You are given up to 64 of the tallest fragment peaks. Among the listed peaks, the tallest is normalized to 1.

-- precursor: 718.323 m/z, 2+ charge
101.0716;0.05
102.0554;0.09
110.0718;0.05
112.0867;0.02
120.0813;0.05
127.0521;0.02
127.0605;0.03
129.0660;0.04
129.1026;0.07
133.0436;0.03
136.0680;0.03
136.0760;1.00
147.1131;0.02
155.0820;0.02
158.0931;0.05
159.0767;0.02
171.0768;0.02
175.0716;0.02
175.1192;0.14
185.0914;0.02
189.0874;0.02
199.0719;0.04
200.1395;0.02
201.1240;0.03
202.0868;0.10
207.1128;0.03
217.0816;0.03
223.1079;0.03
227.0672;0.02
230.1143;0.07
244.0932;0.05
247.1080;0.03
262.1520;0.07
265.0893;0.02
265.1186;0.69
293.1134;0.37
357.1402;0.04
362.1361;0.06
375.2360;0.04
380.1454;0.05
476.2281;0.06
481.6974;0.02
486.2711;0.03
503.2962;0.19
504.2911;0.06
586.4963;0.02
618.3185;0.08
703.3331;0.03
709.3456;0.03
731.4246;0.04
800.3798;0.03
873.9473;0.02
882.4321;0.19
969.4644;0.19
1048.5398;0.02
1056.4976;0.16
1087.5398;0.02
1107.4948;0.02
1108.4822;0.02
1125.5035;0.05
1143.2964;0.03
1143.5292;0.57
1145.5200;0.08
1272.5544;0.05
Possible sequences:
- YESSSYTDQLSR (99%)
PTMs: none
Elemental formula: C60H90N16O25
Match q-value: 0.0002
Neutral mass: 1434.631 Da
Peak identities:
101.0716;0.05 (imm(Q))
102.0554;0.09 (imm(E))
110.0718;0.05 (?)
112.0867;0.02 (imm(R-NH3))
120.0813;0.05 (?)
127.0521;0.02 (?)
127.0605;0.03 (?)
129.0660;0.04 (?)
129.1026;0.07 (?)
133.0436;0.03 (?)
136.0680;0.03 (?)
136.0760;1.00 (imm(Y))
147.1131;0.02 (?)
155.0820;0.02 (?)
158.0931;0.05 (y1-NH3+)
159.0767;0.02 (?)
171.0768;0.02 (?)
175.0716;0.02 (internal SS)
175.1192;0.14 (y1+)
185.0914;0.02 (?)
189.0874;0.02 (internal ES-CO)
199.0719;0.04 (internal ES-H2O)
200.1395;0.02 (?)
201.1240;0.03 (internal LS)
202.0868;0.10 (?)
207.1128;0.03 (?)
217.0816;0.03 (internal ES)
223.1079;0.03 (?)
227.0672;0.02 (?)
230.1143;0.07 (?)
244.0932;0.05 (internal DQ)
247.1080;0.03 (?)
262.1520;0.07 (y2+)
265.0893;0.02 (?)
265.1186;0.69 (a2+)
293.1134;0.37 (b2+)
357.1402;0.04 (?)
362.1361;0.06 (b3-H2O+)
375.2360;0.04 (y3+)
380.1454;0.05 (b3+)
476.2281;0.06 (y8-H2O++)
481.6974;0.02 (?)
486.2711;0.03 (y4-NH3+)
503.2962;0.19 (y4+)
504.2911;0.06 (?)
586.4963;0.02 (?)
618.3185;0.08 (y5+)
703.3331;0.03 (?)
709.3456;0.03 (?)
731.4246;0.04 (?)
800.3798;0.03 (?)
873.9473;0.02 (?)
882.4321;0.19 (y7+)
969.4644;0.19 (y8+)
1048.5398;0.02 (?)
1056.4976;0.16 (y9+)
1087.5398;0.02 (?)
1107.4948;0.02 (?)
1108.4822;0.02 (?)
1125.5035;0.05 (?)
1143.2964;0.03 (?)
1143.5292;0.57 (y10+)
1145.5200;0.08 (?)
1272.5544;0.05 (?)

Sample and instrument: Organism of origin: Sus scrofa domesticus. Sample conditions: material: decellularized heart extracellular matrix hydrogel. Enzyme used for proteolysis: trypsin. Which instrument and fragmentation? Q Exactive HF and HCD.